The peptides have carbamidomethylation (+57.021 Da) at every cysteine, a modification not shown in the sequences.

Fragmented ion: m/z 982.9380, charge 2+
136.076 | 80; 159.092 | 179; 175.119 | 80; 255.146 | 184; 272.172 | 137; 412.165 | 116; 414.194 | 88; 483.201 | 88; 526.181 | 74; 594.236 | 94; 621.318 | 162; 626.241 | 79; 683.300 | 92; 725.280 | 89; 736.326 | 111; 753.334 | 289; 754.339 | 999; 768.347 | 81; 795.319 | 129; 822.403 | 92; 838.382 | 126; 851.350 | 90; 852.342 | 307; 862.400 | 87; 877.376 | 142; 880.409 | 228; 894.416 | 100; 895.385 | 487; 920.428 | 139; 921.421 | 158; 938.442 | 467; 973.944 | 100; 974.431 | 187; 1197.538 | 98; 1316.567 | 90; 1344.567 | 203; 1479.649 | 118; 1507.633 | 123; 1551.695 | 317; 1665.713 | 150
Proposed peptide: CPRPQEFENGEYWPR
Est. probability: 99%
PTMs: only the fixed ones
Calculated mass: 1963.8635 Da
Precursor mass error: -1.1 ppm
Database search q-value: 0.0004
Protein match: Complement factor B (CFB, A0A6J2DV32)
Precursor neutral mass: 1963.861 Da
Residues whose order the peaks leave open: C1-R3, P4-E6, F7-E8, N9-E11
Marked peaks: 1551.695 [y12] | 1344.567 [b11] | 974.431 [p-NH3++] | 255.146 [y2-NH3] | 159.092 [imm(W)] | 621.318 [y4] | 921.421 [y7] | 272.172 [y2] | 1507.633 [b12] | 894.416 [y14-NH3++] | 973.944 [p-H2O++] | 1197.538 [y9] | 1316.567 [a11] | 414.194 [b3] | 768.347 [b6] | 136.076 [imm(Y)] | 175.119 [y1]

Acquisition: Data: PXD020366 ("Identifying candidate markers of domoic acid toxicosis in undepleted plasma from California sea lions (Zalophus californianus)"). The specimen is from Zalophus californianus. Re-analysis of undepleted plasma from California sea lions with or without chronic domoic acid toxicosis, to find candidate protein markers of the disease. 31 plasma samples (14 with toxicosis, 17 without) were analysed in randomized order by label-free shotgun proteomics, with a pooled sample as technical replicate. Plasma diluted, reduced (DTT), alkylated (chloroacetamide), LysC/trypsin digested, C18 spin-column cleanup; nanoLC C18 65 min gradient on Orbitrap Fusion Lumos, positive mode, data-dependent HCD, high-resolution MS1 and MS2, label-free MS1 quantification. Sample conditions: material: plasma, undepleted. Proteins were cut into peptides with trypsin. Run on Orbitrap Fusion Lumos.